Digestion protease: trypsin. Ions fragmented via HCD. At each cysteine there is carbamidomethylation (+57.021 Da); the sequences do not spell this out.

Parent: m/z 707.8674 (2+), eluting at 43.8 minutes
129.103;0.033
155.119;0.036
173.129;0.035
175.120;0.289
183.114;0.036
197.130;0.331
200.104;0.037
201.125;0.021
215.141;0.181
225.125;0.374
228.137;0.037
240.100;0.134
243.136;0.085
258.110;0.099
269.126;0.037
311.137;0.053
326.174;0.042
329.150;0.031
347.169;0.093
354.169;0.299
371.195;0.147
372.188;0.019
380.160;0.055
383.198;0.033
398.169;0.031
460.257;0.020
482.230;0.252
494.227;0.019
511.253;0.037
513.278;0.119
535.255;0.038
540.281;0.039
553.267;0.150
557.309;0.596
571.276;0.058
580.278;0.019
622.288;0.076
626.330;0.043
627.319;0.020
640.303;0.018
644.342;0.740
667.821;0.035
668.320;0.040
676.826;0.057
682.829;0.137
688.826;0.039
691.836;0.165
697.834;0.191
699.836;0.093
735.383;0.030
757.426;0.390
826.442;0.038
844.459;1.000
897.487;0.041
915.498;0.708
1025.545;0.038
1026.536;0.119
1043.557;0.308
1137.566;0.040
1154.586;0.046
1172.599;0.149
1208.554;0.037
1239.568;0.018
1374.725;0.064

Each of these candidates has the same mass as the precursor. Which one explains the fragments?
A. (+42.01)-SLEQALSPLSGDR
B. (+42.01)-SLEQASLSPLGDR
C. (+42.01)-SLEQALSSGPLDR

Answer B: (+42.01)-SLEQASLSPLGDR. The b and y ions that match come to 9 for A, 12 for B and 9 for C.

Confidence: 99%
Labelled peaks: {"y1 +R": 175.120, "y3 +GD": 347.169, "y4 +L": 460.257, "y5 +P": 557.309, "y6 +S": 644.342, "y7 +L": 757.426, "y8 +S": 844.459, "y9 +A": 915.498, "y10 +Q": 1043.557, "y11 +E": 1172.599, "b2 +(+42.01)-SL": 243.136, "b5 +EQA": 571.276, "y5-NH3": 540.281, "y6-H2O": 626.330, "y6-NH3": 627.319, "y8-H2O": 826.442, "y9-H2O": 897.487, "y10-H2O": 1025.545, "y10-NH3": 1026.536, "y10-H2O++": 513.278, "y11-H2O": 1154.586, "b2-H2O": 225.125, "b3-H2O": 354.169, "b4-H2O": 482.230, "b5-H2O": 553.267, "b6-H2O": 640.303, "a2": 215.141, "SL-CO internal": 173.129, "SL-H2O internal": 183.114, "QA internal": 200.104, "SL internal": 201.125, "EQ-H2O internal": 240.100, "EQ internal": 258.110, "EQA-H2O internal": 311.137, "EQA internal": 329.150, "LEQ internal": 371.195, "PLGD internal": 383.198}